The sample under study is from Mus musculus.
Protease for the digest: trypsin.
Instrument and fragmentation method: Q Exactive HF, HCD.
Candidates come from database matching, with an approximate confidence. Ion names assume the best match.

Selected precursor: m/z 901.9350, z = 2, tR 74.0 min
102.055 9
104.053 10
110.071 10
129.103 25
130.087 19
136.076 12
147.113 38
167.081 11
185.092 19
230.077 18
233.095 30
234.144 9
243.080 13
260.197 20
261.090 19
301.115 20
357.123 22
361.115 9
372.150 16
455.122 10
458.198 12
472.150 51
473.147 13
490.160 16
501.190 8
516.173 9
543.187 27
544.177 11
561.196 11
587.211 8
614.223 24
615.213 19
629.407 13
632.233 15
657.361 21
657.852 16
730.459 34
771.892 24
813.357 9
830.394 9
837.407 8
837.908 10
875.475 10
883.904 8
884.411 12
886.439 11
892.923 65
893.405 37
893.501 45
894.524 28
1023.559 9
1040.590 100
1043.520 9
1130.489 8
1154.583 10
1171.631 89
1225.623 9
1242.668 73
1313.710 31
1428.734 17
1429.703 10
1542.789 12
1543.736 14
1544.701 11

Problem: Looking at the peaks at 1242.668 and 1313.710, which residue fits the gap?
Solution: Measured gap 71.042 versus residue mass 71.037: a match to alanine (A).

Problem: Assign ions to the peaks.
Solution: 1040.590 is y8, 1171.631 is y9, 1242.668 is y10, 892.923 is parent-H2O^2+, 472.150 is b4-H2O, 147.113 is y1, 730.459 is y6, 1313.710 is y11, 233.095 is a2, 543.187 is b5-H2O, 129.103 is y1-H2O, 614.223 is b6-H2O, 771.892 is y13^2+, 357.123 is b3-H2O, 657.361 is y11^2+, 301.115 is int(NDA), 260.197 is y2, 130.087 is y1-NH3, 261.090 is b2, 615.213 is b6-NH3, 230.077 is int(ND), 1428.734 is y12, 490.160 is b4, 372.150 is int(NDAA), 632.233 is b6, 243.080 is b2-H2O, 629.407 is y5, 1542.789 is y13, 136.076 is Y immonium, 561.196 is b5, 544.177 is b5-NH3, 837.908 is y14^2+ isotope, 104.053 is M immonium, 102.055 is a1, 1023.559 is y8-NH3, 361.115 is int(MND), 837.407 is y14^2+

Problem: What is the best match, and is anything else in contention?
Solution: EMNDAAMFYTNRVLK, very high, 99%

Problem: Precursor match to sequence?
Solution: Calculated m/z: 901.9318; error: +3.5 ppm.